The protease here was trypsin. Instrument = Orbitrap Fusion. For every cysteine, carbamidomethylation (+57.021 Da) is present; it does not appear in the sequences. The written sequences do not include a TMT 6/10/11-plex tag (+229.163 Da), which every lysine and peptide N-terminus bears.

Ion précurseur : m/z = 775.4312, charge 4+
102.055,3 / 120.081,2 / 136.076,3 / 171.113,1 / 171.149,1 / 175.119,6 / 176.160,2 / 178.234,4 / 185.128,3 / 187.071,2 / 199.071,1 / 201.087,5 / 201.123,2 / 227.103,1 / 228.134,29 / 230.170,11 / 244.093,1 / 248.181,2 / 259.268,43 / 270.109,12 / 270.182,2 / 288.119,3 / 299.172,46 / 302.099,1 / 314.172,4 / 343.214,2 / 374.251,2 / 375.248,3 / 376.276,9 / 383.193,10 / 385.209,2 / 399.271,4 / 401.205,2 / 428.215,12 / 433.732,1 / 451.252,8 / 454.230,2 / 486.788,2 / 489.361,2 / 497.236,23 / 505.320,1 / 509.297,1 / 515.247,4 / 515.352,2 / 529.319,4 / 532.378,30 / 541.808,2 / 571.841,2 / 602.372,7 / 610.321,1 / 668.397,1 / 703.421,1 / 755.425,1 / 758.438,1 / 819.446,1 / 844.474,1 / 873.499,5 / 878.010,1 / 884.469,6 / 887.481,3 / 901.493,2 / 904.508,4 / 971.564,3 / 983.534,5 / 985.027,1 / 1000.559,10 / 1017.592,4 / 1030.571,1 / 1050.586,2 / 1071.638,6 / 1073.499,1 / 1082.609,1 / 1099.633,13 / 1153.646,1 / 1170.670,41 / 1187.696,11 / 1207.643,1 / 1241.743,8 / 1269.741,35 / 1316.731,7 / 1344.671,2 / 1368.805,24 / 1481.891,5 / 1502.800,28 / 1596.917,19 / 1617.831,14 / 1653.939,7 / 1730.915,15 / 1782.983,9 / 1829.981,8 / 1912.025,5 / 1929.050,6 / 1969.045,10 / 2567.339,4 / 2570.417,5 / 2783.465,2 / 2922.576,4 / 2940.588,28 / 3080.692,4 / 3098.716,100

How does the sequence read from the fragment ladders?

The precursor, m/z 775.4312 with charge state 4+, has neutral mass 3097.696 Da.

Take water plus a proton (19.018) as the start and read the y series from the C-terminus:
y1 175.119: +156.101 = R
y2 532.378: +357.259 = K(+229.16)
y? 904.508: +372.130 = a gap, not read here
y? 1017.592: +113.084 = L/I
y? 1187.696: +170.104 = perhaps A + V, or G + L/I (order unknown)
y? 1316.731: +129.035 = E
y? 1502.800: +186.069 = perhaps W, or A + D, or E + G (order unknown)
y? 1617.831: +115.031 = D
y? 1730.915: +113.084 = L/I
y? 1829.981: +99.066 = V
y? 1929.050: +99.069 = V
y? 2570.417: +641.367 = a gap, not read here
From the end of the y ladder to the whole peptide (MH+): 528.29 = a gap, not read here

b ions: N-terminus first, starting mass one proton (1.007):
b? 529.319: +528.312 = perhaps L/I + W, after taking off the terminal +229.16 (order unknown)
b? 901.493: +372.174 = tentatively W + W
b? 1000.559: +99.066 = V
b? 1099.633: +99.074 = V
b? 1170.670: +71.037 = A
b? 1269.741: +99.071 = V
b? 1368.805: +99.064 = V
b? 1481.891: +113.086 = L/I
b? 1596.917: +115.026 = D
b? 1653.939: +57.022 = G
b? 1782.983: +129.044 = E
b? 1912.025: +129.042 = E
b? 1969.045: +57.020 = G
b? 2567.339: +598.294 = a gap, not read here
Going from the last b ion to the whole peptide (MH+ minus water): 513.35 = perhaps K(+229.16) + R (order unknown)

Across the two ladders, b 1969.045 to the complement of y 1017.592: 113.07 = L/I

What the steps support is [528.312][372.174]VVAVVLDGEEGLL[372.130]KR; they leave the rest open. Any L could be I.

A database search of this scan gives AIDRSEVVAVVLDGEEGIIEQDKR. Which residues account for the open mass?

The gap of 528.312 is [+229.1629]-AID, calculated 528.311.
The gap of 372.174 is RSE, calculated 372.176.
The gap of 372.130 is EQD, calculated 372.128.
The whole peptide comes to 3097.702 Da, against 3097.696 measured.

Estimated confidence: 99%
Marked peaks: 102.055 immonium E, 171.113 internal-VA, 175.119 y1, 187.071 internal-GE, 230.170 whole tag, 244.093 internal-QD, 270.182 internal-VVA, 302.099 internal-DGE, 343.214 b4^2+, 385.209 internal-VLDG, 451.252 b6^2+, 509.297 y6^2+, 515.352 y2-NH3, 529.319 b3, 532.378 y2, 541.808 b8-NH3^2+, 668.397 b4-NH3, 755.425 b5-NH3, 758.438 y4-NH3, 873.499 a6, 884.469 b6-NH3, 887.481 y5-NH3, 901.493 b6, 904.508 y5, 983.534 b7-NH3, 985.027 b17^2+, 1000.559 b7, 1017.592 y6, 1071.638 a8, 1082.609 b8-NH3, 1099.633 b8, 1153.646 b9-NH3, 1170.670 b9, 1187.696 y8, 1241.743 a10, 1269.741 b10, 1316.731 y9, 1368.805 b11, 1481.891 b12, 1502.800 y11, 1596.917 b13, 1617.831 y12, 1653.939 b14, 1730.915 y13, 1782.983 b15, 1829.981 y14, 1912.025 b16, 1929.050 y15, 1969.045 b17, 2567.339 b22, 2570.417 y21, 3098.716 precursor